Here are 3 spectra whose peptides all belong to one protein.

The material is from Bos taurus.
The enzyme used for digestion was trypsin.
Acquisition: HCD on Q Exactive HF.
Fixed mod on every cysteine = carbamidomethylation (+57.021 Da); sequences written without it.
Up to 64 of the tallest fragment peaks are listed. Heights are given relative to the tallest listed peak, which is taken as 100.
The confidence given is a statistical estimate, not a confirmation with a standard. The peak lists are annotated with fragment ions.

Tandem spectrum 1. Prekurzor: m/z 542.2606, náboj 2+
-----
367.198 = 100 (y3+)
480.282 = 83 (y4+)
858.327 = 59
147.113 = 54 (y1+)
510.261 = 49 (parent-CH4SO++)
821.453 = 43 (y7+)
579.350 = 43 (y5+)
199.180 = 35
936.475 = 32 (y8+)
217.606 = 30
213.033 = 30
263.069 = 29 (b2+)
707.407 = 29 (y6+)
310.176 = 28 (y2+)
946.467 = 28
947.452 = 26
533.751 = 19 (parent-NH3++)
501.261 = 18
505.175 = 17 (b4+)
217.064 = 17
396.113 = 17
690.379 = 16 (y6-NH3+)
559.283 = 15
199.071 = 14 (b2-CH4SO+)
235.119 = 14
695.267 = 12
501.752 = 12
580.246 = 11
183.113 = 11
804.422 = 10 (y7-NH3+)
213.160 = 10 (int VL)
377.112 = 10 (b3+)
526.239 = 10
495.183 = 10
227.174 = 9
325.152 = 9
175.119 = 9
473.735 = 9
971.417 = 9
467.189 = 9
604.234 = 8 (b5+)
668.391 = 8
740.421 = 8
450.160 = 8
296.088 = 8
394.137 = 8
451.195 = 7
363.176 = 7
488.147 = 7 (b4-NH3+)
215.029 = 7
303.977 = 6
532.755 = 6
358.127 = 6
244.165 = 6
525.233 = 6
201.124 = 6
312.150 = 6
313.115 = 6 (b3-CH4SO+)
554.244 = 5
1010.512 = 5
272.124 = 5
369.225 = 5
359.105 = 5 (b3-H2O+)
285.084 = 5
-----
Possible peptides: {"M[Oxidation]DNQVLGYK": 0.99}

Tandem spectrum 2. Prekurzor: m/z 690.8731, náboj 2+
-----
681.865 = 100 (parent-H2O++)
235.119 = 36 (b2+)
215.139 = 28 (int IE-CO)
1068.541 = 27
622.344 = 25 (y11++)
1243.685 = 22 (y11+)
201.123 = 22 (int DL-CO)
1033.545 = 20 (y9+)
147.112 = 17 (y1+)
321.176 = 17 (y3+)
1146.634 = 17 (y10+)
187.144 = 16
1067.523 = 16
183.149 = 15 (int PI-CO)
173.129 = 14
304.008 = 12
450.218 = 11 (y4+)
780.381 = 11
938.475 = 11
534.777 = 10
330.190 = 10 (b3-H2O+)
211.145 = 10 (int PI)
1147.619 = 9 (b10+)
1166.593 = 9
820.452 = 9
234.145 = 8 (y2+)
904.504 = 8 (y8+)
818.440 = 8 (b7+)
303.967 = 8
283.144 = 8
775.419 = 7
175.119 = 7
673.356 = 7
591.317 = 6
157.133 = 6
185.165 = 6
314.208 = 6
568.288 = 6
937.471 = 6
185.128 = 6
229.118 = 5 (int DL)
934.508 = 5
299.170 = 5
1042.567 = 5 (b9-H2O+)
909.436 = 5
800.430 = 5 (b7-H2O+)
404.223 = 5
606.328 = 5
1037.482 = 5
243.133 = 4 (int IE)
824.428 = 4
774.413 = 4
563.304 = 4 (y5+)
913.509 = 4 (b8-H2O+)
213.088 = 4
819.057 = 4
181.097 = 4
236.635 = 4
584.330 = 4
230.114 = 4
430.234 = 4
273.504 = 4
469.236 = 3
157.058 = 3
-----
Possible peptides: {"HPIEDLIIESSK": 0.99}

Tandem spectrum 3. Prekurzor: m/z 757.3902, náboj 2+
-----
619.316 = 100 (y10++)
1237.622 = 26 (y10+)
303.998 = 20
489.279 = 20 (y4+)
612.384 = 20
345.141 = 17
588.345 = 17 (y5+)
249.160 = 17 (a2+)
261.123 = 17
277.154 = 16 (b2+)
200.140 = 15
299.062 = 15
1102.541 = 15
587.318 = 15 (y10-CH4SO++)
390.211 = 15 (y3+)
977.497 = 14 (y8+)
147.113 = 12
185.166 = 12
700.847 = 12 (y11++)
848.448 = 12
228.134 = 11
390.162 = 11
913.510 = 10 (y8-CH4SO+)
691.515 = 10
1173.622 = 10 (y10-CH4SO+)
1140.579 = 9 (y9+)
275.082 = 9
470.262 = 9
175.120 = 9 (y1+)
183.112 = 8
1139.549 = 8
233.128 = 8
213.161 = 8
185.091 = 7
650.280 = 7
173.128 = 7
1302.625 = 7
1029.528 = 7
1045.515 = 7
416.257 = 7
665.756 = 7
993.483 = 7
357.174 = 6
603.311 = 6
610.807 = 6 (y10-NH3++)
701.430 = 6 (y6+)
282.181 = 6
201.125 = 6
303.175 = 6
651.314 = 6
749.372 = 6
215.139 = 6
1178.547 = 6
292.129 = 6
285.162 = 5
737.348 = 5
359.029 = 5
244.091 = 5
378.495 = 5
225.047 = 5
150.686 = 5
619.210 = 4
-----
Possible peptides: {"IYPYEM[Oxidation]LVVTNR": 0.99}

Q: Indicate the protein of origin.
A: Dematin (DMTN, Q08DM1).

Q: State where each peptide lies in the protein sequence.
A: MDNQVLGYK (34-42), HPIEDLIIESSK (162-173), IYPYEMLVVTNR (343-354).

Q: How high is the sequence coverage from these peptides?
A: 8% of the protein: 33 of 406 residues.